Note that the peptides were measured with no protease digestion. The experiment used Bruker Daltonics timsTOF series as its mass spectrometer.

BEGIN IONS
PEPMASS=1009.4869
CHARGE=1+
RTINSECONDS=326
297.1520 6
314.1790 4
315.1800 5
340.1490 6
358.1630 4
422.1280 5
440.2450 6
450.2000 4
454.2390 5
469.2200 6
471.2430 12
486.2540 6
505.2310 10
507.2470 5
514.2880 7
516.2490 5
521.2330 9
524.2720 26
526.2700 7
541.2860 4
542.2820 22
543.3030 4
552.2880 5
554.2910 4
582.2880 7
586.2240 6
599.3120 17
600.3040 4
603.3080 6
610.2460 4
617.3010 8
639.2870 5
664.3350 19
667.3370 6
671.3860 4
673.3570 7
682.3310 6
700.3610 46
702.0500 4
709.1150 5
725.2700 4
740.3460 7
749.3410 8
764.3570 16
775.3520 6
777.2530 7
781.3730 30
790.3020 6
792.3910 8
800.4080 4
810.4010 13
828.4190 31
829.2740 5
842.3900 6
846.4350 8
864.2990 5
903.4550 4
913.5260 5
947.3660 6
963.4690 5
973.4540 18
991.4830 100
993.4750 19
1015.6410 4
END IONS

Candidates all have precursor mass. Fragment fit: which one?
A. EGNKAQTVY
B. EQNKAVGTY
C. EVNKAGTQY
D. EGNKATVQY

C, which is EVNKAGTQY. Matches (b and y ions) = 1 for A, 2 for B, 7 for C and 2 for D.

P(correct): 0.99
Fragment ions: 314.1790 NKA internal, 450.2000 y4-H2O, 454.2390 b4-NH3, 471.2430 b4, 514.2880 a5, 521.2330 y5-H2O, 524.2720 b5-H2O, 542.2820 b5, 582.2880 b6-NH3, 599.3120 b6, 667.3370 y6, 682.3310 b7-H2O, 700.3610 b7, 764.3570 y7-NH3, 781.3730 y7, 810.4010 b8-H2O, 828.4190 b8, 991.4830 prec-H2O